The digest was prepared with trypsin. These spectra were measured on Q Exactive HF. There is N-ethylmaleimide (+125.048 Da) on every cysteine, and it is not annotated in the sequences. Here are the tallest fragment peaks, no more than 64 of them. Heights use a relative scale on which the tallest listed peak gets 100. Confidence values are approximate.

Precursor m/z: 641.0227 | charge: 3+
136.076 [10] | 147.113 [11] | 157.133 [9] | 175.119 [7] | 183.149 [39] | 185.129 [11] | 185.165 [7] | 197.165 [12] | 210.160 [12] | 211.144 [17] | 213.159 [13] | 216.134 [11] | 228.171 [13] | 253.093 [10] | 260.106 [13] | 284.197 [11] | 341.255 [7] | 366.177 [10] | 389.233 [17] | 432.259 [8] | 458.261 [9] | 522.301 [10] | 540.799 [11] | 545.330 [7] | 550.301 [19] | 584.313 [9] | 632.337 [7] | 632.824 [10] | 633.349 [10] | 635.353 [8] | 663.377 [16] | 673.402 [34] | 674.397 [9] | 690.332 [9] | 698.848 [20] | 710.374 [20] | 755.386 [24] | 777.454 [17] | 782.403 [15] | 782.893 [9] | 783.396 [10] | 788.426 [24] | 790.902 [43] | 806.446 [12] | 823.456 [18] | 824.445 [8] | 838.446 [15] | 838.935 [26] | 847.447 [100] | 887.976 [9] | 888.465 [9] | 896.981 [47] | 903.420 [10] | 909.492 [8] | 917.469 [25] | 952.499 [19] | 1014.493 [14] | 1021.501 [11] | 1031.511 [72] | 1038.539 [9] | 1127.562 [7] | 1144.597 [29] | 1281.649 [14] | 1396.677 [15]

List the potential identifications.
  KVLAIDHLNEDQLREK (firm)

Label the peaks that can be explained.
  147.113 y1
  157.133 int LA-CO
  185.129 int LA
  185.165 int VL-CO
  210.160 b2-H2O
  211.144 b2-NH3
  213.159 int VL
  228.171 b2
  253.093 int DH
  284.197 int VLA
  341.255 b3
  366.177 int IDH
  389.233 b7++
  432.259 y3
  632.824 y10-NH3++
  635.353 precursor-NH3+++
  673.402 y5
  690.332 y11-NH3++
  698.848 y11++
  755.386 y12++
  777.454 b7
  788.426 y6
  790.902 y13++
  823.456 b14++
  838.446 y14-H2O++
  838.935 y14-NH3++
  847.447 y14++
  887.976 b15++
  888.465 y15-NH3++
  896.981 y15++
  917.469 y7
  1014.493 y8-NH3
  1031.511 y8
  1127.562 y9-NH3
  1144.597 y9
  1281.649 y10
  1396.677 y11

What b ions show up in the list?
b2, b3, b7, b14 and b15.

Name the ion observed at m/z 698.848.
The signal at m/z 698.848 corresponds to y11++, namely the last 11 residues (DHLNEDQLREK), charge 2+.

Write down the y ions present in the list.
y1, y3, y5, y6, y7, y8, y9, y10, y11, y12, y13, y14 and y15.

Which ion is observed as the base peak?
At m/z 847.447: y14++, corresponding to the last 14 residues (LAIDHLNEDQLREK), charge 2+.